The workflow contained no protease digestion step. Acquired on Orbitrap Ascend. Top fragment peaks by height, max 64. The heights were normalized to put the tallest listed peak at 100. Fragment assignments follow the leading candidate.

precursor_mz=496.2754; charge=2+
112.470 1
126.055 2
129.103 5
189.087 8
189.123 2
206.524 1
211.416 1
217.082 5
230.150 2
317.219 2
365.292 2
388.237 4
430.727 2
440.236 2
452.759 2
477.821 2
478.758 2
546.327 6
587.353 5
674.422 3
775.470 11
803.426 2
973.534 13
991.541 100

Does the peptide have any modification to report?
No, there is none to report.

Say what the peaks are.
y2 +GL = 189.123, y3 +K = 317.219, y5 +TQ = 546.327, y6 +K = 674.422, y7 +T = 775.470, y7 2+ = 388.237, y8 2+ +E = 452.759, b2 +SE = 217.082, b7 = 803.426, b8 2+ +G = 430.727, a2 = 189.087, precursor = 991.541

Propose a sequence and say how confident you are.
SETKTQKGL - very high

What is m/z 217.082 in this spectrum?
m/z 217.082 is assigned as b2, that is, the first 2 residues (SE), charge 1+.

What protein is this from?
WASH complex subunit 2A (WASHC2A, Q641Q2), residues 529 to 537 (shared; other genes: 1).

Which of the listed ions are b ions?
b2, b7 and b8.

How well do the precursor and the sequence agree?
The calculated m/z comes out at 496.2746, for an error of +1.7 ppm.